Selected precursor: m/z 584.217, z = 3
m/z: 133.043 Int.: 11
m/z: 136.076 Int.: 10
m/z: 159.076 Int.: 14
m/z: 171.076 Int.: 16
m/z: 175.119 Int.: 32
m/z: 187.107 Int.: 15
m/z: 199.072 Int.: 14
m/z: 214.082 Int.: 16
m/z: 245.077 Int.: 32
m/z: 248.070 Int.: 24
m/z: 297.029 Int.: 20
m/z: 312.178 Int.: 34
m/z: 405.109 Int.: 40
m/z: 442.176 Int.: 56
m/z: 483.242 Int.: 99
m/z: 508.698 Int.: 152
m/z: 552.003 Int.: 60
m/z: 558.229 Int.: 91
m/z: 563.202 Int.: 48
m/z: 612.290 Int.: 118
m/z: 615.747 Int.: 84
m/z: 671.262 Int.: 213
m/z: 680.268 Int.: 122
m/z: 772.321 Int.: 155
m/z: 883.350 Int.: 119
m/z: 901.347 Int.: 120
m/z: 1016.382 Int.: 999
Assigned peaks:
175.119  y(1)
312.178  y(2)
483.242  y(4)
612.290  y(5)
772.321  y(6)
901.347  y(7)
1016.382  y(8)
508.698  y(8)^2
558.229  y(9)^2
615.747  y(10)^2
680.268  y(11)^2
883.350  y(7)-18
442.176  y(7)-18^2
671.262  y(11)-18^2
214.082  b(3)-18
245.077  internal ED
248.070  internal SC[+57.0215]
405.109  internal C[+57.0215]ED
133.043  imm(C(cam))
Likeliest peptide: GSSC[+57.0215]EDVDEC[+57.0215]EGNHR [99%]
Chemical formula: C64H99N23O31S2 | Calculated monoisotopic mass: 1749.6319 Da | Intensity explained: 93% | Bonds covered: 10 of 14 | Neutral mass: 1749.629 Da | Cleavage: one end was not made by the enzyme | Residues whose order the peaks leave open: G1-C4, G12-N13

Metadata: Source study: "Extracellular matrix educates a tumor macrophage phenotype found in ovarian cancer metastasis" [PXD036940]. This one is from Homo sapiens. The sample: clinical group: ovarian cancer metastasis; extract: ECM enrichment, urea solubilization, trypsin digest. The proteins had been digested by trypsin. The peptides were measured on Q Exactive.